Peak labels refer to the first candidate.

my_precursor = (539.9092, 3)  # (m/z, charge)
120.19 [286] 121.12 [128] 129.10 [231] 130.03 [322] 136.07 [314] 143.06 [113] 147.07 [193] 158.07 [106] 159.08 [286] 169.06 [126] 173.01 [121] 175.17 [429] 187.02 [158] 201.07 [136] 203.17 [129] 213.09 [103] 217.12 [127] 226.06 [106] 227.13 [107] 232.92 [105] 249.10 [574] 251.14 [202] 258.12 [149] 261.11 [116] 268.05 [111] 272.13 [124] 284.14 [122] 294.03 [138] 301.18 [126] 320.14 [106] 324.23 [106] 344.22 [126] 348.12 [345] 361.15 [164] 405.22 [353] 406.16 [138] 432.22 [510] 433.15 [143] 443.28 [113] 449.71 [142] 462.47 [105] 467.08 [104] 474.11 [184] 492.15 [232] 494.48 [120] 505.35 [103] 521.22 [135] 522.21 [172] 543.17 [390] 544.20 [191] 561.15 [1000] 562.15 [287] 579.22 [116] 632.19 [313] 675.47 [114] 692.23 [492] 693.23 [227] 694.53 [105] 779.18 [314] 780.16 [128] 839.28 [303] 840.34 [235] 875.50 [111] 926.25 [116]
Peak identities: imm F = 120.19, y1-NH3 = 158.07, imm W = 159.08, y1 = 175.17, b4 2+ = 203.17, b2 = 249.10, a3 = 320.14, b3 = 348.12, y2 = 361.15, b4 = 405.22, y3 = 432.22, y3 iso1 = 433.15, b5-H2O = 474.11, b5 = 492.15, y4 = 561.15, y4 iso1 = 562.15, b6 = 579.22, y5 = 692.23, y5 iso1 = 693.23, b8 = 779.18, b8 iso1 = 780.16, y6 = 839.28, b9 = 926.25
Suggested sequence: [Ammonia-loss]-QHVGSSAEFMEAWR (prob. 0.99)
Mods: ammonia loss on the N-terminus
Theoretical neutral mass: 1616.7042 Da
Mass error: +1.0 ppm
Intensity explained: 52%
From protein: Calretinin (Calb2, Q08331)
Species: Mus musculus
Neutral mass: 1616.706 Da
Order not fixed by the main ion series: Q1-H2, A7-E8

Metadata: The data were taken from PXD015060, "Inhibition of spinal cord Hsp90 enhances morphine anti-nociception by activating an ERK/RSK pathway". Sample organism: Mus musculus. The sample: material: spinal cord lysate; extract: SDS-PAGE gel slice, in-gel trypsin digest. The experiment used Orbitrap Fusion Lumos as its mass spectrometer. The fragment scans are low resolution (about ±0.5 m/z).